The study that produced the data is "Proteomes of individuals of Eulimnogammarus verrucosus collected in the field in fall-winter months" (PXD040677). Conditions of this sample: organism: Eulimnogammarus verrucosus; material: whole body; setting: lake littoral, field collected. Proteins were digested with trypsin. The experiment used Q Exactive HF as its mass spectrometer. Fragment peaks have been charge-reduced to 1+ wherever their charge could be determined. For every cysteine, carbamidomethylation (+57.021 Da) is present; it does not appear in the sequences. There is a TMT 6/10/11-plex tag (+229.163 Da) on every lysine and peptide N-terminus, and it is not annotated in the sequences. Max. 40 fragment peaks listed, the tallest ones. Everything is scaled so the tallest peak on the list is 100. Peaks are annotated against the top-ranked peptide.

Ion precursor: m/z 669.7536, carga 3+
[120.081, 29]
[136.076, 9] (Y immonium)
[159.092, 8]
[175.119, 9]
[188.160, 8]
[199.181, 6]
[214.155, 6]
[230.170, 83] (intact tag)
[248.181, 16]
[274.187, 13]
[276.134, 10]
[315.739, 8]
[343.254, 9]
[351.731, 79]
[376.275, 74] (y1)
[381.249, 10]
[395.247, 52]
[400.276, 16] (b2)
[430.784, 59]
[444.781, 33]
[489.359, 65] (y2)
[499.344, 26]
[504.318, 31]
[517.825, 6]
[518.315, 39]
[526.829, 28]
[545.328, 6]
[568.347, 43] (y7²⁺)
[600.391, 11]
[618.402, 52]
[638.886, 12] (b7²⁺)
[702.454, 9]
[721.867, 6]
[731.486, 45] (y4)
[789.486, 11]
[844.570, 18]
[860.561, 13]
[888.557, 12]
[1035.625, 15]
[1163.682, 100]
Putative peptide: VAKDIYQELIK
Confidence: 0.55
Not ruled out: VAKDIYQLEIK (prob. 0.35); VAKDYIQELIK (prob. 0.10)
The peaks leave doubt about the order of one residue pair.
Precursor neutral mass: 2006.239 Da